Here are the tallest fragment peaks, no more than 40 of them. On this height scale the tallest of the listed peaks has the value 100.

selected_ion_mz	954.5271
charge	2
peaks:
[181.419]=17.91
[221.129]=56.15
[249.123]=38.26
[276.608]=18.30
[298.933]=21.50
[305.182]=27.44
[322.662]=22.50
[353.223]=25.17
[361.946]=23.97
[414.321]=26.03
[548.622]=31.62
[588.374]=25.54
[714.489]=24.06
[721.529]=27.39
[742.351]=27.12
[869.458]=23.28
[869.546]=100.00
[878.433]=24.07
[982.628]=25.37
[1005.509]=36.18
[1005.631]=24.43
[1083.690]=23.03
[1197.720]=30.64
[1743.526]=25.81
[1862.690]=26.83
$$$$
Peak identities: 305.182 y3, 588.374 y6, 869.546 y9, 982.628 y10, 1083.690 y11, 1197.720 y12, 249.123 b2, 221.129 a2
Candidate: TFVDTFNTLPLAAIVTGK - fairly high, 90%
Calculated monoisotopic mass: 1907.0404 Da; Organism: Saccharomyces cerevisiae; Order taken from the database: T1-F2, V3-F6, P10-A12, A13-V15, T16-K18

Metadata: Sample source (organism): Saccharomyces cerevisiae. The sample: material: affinity pull-down eluate. The enzyme used for digestion was trypsin. Analysis was carried out on Orbitrap Fusion Lumos. The software merged each recognised isotope cluster into one peak at charge 1.